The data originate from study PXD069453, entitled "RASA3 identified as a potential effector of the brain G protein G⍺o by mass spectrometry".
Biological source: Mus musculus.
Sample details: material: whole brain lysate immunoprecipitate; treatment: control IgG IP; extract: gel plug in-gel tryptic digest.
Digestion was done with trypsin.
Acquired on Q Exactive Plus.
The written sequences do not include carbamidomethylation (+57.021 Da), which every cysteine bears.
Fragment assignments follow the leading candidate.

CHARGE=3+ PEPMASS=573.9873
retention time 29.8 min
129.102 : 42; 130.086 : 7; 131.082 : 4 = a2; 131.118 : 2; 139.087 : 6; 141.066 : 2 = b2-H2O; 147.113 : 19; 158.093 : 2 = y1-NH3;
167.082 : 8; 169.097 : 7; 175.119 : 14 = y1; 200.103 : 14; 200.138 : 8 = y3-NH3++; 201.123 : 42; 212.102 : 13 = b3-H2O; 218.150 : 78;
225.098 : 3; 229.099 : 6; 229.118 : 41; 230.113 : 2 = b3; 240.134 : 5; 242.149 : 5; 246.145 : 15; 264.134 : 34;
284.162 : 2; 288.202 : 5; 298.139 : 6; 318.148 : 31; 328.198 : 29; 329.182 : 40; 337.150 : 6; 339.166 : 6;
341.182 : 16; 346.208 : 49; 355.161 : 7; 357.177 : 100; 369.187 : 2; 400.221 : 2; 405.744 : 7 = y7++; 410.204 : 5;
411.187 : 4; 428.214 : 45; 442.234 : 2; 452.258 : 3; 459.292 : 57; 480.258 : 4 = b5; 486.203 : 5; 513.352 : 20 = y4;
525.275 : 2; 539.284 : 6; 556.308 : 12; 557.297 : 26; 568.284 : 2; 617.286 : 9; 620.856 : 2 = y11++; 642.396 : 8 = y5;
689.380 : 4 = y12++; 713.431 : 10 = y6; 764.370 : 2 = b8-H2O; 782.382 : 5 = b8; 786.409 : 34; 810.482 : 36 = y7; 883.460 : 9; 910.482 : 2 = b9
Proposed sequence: GTALHSSQKPAEPIKR
Estimated confidence: 0.90
Formula: C74H126N24O23 | Precursor error: -1.6 ppm | Intensity explained: 15% | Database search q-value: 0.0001 | Precursor neutral mass: 1718.940 Da | Order taken from the database: G1-A3, S6-Q8, P13-K15